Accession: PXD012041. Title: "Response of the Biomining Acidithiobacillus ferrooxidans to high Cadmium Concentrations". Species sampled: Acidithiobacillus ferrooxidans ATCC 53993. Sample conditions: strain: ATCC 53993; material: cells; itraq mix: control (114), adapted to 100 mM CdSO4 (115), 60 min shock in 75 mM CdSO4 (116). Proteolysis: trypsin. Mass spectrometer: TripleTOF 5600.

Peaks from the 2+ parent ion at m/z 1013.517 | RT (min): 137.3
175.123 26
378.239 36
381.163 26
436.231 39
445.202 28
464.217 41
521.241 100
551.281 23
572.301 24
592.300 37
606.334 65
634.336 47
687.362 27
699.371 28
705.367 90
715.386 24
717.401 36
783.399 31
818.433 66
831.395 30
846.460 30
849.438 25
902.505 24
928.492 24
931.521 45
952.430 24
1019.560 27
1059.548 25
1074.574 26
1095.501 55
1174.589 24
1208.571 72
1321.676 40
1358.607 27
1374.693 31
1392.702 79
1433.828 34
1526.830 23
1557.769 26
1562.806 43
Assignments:
ion	m/z
b4+	521.241
b6+	705.367
y13+	1392.702
y11+	1208.571
b7+	818.433
a5+	606.334
y10+	1095.501
b5+	634.336
b8+	931.521
y15+	1562.806
b3+	464.217
y12+	1321.676
a3+	436.231
b13-NH3+	1374.693
y16-H2O++	846.460
b6-H2O+	687.362
Candidates, best first: {"(+144.10)-DGFGIAIISTSQGIMTDR": 0.90}
Modifications: an iTRAQ 4-plex tag on the N-terminus; Theoretical neutral mass: 2025.0323 Da; From protein: Small ribosomal subunit protein uS8 (rpsH, B5ELZ3); Residues: 98-115; Precursor neutral mass: 2025.019 Da; Order not shown by the fragments: D1-F3, S9-R18